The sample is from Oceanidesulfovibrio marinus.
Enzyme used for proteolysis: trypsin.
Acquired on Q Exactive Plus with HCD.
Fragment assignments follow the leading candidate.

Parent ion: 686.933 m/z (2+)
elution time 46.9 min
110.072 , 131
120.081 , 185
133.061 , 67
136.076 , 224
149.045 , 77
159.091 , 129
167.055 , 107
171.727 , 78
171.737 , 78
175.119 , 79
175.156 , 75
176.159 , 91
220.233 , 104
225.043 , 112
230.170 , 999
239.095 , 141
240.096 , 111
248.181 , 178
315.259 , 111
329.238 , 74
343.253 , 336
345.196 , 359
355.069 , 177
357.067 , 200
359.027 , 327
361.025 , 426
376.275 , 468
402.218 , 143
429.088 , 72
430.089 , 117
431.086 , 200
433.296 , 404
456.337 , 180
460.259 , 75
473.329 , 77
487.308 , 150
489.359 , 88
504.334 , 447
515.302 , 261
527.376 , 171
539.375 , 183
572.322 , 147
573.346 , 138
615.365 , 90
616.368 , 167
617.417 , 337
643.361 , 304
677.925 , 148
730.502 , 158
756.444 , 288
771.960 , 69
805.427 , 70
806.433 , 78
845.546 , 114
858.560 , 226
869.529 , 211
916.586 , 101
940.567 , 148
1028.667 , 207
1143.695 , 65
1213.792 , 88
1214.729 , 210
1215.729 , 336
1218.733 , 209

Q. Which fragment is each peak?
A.
y1	376.275
y2	433.296
y3	504.334
y4	617.417
y5	730.502
y7	858.560
y9	1028.667
b1	345.196
b2	402.218
b3	515.302
b4	572.322
b5	643.361
b6	756.444
b7	869.529
b8	940.567
a3	487.308
a5	615.365
precursor-H2O^2	677.925
intact tag	230.170

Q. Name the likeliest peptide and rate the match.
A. (tmt)-DGLGALLAGK(tmt)
Confidence: 0.99